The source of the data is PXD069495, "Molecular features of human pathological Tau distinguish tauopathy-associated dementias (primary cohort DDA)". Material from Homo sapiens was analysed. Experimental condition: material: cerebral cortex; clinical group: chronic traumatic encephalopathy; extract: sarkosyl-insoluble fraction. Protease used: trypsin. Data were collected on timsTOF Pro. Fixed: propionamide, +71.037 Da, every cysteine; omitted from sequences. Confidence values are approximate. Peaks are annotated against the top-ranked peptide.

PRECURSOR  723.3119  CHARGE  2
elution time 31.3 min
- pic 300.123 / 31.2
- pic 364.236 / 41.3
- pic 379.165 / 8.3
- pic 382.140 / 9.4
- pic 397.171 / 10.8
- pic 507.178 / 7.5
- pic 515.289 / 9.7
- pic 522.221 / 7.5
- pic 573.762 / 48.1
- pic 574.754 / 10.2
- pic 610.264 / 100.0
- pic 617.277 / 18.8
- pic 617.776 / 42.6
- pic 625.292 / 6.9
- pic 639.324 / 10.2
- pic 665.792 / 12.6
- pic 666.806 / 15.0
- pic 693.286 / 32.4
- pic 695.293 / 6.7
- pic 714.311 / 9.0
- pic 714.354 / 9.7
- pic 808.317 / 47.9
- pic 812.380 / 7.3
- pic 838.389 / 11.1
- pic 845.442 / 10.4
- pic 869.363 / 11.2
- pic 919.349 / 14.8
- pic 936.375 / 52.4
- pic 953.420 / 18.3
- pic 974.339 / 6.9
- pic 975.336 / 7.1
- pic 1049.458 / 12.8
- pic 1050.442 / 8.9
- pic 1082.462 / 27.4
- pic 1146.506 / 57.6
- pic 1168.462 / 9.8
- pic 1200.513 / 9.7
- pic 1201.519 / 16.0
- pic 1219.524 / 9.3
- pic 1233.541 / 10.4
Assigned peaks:
ion	m/z
y4+	522.22
y6+	693.29
y7+	808.32
y8+	936.38
y9+	1049.46
y10+	1146.51
y10++	573.76
y11+	1233.54
y11++	617.28
y12++	665.79
b3+	300.12
b4+	397.17
b11+	1168.46
y8-NH3+	919.35
b4-H2O+	379.17
precursor-H2O++	714.31
int PIQDGN	625.29
Match: DPSPIQDGNEDMK - very high, 99%
PTMs: none; Monoisotopic mass: 1444.6140 Da; Mass error: -3.3 ppm; Backbone bonds with an ion: 9 of 12; Source protein: Calcium/calmodulin-dependent protein kinase type IV (CAMK4, Q16566); Position in protein: 358-370; Species: Homo sapiens; Measured neutral mass: 1444.609 Da; Stretches of unproven order: G8-N9, E10-D11, M12-K13